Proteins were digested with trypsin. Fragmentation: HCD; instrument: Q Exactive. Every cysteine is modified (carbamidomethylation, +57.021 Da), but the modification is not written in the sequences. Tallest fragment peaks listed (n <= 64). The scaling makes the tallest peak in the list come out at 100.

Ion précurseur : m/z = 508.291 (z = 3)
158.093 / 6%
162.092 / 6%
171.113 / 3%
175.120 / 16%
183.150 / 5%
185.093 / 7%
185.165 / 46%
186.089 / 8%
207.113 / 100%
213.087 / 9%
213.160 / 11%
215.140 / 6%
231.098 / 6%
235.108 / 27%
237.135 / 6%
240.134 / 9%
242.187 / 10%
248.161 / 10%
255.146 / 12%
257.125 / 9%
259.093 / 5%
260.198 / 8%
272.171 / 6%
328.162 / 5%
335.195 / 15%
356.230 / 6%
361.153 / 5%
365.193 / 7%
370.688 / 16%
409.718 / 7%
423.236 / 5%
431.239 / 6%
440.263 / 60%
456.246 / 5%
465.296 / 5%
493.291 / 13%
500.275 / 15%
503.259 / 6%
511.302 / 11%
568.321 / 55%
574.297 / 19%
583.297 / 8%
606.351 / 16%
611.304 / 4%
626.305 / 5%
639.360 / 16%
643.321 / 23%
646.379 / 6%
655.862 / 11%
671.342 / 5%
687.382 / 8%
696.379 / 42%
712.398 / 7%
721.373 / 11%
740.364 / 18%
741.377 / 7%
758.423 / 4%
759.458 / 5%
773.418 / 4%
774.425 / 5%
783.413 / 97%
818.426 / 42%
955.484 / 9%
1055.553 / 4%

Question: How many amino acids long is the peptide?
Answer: 14 residues long.

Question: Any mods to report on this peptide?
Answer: None to report.

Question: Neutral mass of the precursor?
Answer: M = (m/z − 1.00728) × 3 = 1521.851 Da.

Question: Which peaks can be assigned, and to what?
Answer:
y2	248.161
y3	335.195
y6	606.351
y7	721.373
y8	818.426
y8++	409.718
y9	955.484
y12++	655.862
y13++	712.398
b2	213.160
y11-NH3++	583.297
a2	185.165
int. KQV	356.230
int. QVH	365.193
int. KQVH	493.291

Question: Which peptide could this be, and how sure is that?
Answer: VLKQVHPDTGISTK [0.99]

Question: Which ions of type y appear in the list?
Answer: y2, y3, y6, y7, y8, y9, y12 and y13.